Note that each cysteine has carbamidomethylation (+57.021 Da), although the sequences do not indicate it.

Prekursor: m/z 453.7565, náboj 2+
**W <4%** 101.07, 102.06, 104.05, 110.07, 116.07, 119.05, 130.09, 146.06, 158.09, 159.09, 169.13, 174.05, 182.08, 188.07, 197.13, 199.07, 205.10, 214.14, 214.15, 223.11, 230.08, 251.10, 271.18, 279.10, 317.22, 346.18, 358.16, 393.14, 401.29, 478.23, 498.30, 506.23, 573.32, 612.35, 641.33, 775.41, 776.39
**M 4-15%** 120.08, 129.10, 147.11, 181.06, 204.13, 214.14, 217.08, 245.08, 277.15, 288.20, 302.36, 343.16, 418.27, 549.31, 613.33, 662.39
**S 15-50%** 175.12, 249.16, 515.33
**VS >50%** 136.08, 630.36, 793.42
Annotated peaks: 630.36 -> y(5), 793.42 -> y(6), 136.08 -> Y immonium, 249.16 -> a(2), 515.33 -> y(4), 175.12 -> y(1), 277.15 -> b(2), 288.20 -> y(2), 343.16 -> DNL internal, 613.33 -> y(5)-17, 401.29 -> y(3), 271.18 -> y(2)-17, 498.30 -> y(4)-17, 230.08 -> DN internal, 393.14 -> YDN internal, 776.39 -> y(6)-17, 279.10 -> YD internal, 251.10 -> YD-28 internal, 478.23 -> a(4), 775.41 -> y(6)-18, 506.23 -> b(4), 612.35 -> y(5)-18, 158.09 -> y(1)-17
First choice: IYDNLIR
Conf.: very strong
PTMs: none; Theoretical neutral mass: 905.4971 Da; Intensity explained: 75%; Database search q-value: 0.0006; Order not shown by the fragments: none

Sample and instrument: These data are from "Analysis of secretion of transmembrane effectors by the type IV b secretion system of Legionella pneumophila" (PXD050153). The sample under study is from Legionella pneumophila. Protease used: trypsin. Tandem mass spectra were obtained on Q Exactive by means of HCD fragmentation.